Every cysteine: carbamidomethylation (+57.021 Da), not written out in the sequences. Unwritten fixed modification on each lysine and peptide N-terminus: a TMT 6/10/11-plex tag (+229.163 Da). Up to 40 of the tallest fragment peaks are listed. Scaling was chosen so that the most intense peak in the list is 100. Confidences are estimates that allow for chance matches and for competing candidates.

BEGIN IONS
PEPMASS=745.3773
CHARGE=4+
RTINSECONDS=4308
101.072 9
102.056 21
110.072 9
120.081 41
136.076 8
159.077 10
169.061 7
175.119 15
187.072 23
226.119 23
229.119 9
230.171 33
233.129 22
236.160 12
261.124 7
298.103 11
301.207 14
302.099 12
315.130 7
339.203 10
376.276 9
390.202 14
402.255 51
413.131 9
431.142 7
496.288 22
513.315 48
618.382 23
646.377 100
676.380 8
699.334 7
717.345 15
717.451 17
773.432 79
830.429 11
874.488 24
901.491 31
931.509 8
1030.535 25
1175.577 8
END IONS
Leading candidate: ATPFVEGEDAQITCTVEGAPYPQIR
Confidence: 99%
Calculated monoisotopic mass: 2977.4694 Da | Bonds covered: 12 of 24 | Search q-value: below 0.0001 | Protein's organism: Mus musculus | Residues the ladder does not order: P3-F4, V5-E6, E8-D9, A10-V16, G18-A19, P22-I24
Matched peaks:
101.07 → imm Q
102.06 → imm E
120.08 → imm F
136.08 → imm Y
159.08 → int. EG-28
169.06 → int. EG-18
175.12 → y1
187.07 → int. EG
226.12 → int. PQ
229.12 → int. VE
230.17 → tag ion
233.13 → int. PY-28
261.12 → int. PY
301.21 → b1
302.10 → int. GED
315.13 → int. DAQ
339.20 → int. PQI
402.26 → b2
431.14 → int. EGED
496.29 → y4-17
513.32 → y4
618.38 → a4
646.38 → b4
676.38 → y5
773.43 → y6
874.49 → b6
901.49 → y8
931.51 → b7
1030.54 → y9
1175.58 → b9

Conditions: The sample was sourced from Mus musculus. Conditions of this sample: material: skeletal muscle. enzyme=trypsin. For these measurements the instrument was Q Exactive HF.